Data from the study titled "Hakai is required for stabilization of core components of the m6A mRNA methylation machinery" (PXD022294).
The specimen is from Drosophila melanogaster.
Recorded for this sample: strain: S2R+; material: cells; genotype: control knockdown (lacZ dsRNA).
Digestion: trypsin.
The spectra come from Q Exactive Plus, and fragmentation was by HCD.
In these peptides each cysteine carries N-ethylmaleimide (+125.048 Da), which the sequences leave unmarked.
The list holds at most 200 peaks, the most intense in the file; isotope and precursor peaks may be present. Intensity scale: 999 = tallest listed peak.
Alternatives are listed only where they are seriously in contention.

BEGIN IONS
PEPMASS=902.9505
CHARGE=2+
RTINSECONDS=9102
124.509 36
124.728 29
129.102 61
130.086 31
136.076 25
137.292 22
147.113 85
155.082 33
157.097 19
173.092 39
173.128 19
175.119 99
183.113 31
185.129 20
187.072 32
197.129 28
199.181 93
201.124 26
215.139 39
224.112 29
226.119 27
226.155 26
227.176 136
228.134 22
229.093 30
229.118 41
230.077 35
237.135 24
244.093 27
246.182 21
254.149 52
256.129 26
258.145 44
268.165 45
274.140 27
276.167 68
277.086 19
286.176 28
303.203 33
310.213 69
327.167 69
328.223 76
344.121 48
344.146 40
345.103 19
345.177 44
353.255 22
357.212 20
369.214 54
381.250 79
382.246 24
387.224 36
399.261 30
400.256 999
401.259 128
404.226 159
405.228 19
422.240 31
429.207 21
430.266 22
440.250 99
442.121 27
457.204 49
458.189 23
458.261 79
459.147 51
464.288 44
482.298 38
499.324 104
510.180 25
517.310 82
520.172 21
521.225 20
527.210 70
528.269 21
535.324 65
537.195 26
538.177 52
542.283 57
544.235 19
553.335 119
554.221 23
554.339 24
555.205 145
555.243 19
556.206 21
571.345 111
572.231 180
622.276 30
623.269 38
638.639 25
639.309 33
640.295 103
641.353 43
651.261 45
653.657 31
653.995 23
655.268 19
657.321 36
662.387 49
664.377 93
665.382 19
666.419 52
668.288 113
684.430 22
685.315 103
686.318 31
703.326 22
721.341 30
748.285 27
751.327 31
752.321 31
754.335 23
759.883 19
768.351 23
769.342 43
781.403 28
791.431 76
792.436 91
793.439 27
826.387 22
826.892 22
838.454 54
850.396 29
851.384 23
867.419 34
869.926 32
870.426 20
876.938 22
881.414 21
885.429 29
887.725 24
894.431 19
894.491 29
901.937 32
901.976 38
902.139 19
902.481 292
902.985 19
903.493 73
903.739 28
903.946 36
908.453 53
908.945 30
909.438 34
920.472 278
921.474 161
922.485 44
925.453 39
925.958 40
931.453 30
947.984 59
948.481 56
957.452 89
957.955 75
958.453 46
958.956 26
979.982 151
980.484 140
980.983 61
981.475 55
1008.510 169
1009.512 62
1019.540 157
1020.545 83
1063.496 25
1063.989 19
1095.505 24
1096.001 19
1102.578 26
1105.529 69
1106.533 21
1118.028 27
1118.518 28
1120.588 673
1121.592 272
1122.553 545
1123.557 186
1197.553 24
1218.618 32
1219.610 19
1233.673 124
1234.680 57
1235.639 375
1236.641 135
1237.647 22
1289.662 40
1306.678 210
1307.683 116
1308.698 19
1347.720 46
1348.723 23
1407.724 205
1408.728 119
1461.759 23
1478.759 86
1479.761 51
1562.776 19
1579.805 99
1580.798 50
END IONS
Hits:
1. LDDNNITVEEYVPGVK [0.99]
Calculated monoisotopic mass: 1803.8891 Da
Error: -1.4 ppm
Share of listed intensity explained: 35%
Bond coverage: 14 of 15
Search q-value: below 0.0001
Precursor neutral mass: 1803.886 Da
Residues whose order the peaks leave open: L1-D2
Peak identities:
y1-H2O: 129.10
y1-NH3: 130.09
imm. Y: 136.08
y1: 147.11
a2: 201.12
b2: 229.12
y2: 246.18
int(VPG): 254.15
y3-NH3: 286.18
y3: 303.20
int(DNN): 344.12
b3: 344.15
int(DDN): 345.10
y4-H2O: 382.25
y4: 400.26
y4 M+1: 401.26
int(DNNI): 457.20
b4: 458.19
int(DDNN): 459.15
y5-NH3: 482.30
y5: 499.32
int(VEEY): 521.23
a5: 544.24
b5-H2O: 554.22
b5-NH3: 555.21
b5-NH3 M+1: 556.21
b5: 572.23
a6: 657.32
y6: 662.39
b6-NH3: 668.29
b6: 685.32
b6 M+1: 686.32
b7-H2O: 768.35
b7-NH3: 769.34
y7: 791.43
b8-H2O: 867.42
b8: 885.43
p-NH3(2+): 894.43
y8: 920.47
y9: 1019.54
y9 M+1: 1020.55
y10-H2O: 1102.58
y10: 1120.59
y10 M+1: 1121.59
y11: 1233.67
y11 M+1: 1234.68
y12: 1347.72
y12 M+1: 1348.72
y13: 1461.76
Looks chimeric with: ILTATAINSEQFIQTR, charge 2, m/z 903.49; its peaks: y1 175.12, b2 227.18, y2 276.17, b3 328.22, b4 399.26, y3 404.23, y4 517.31, b6 571.35, y5 664.38, b7 684.43, y6 792.44, y7 921.47, y8 1008.51, y9 1122.55, y10 1235.64, y11 1306.68, y12 1407.72, y13 1478.76, y14 1579.81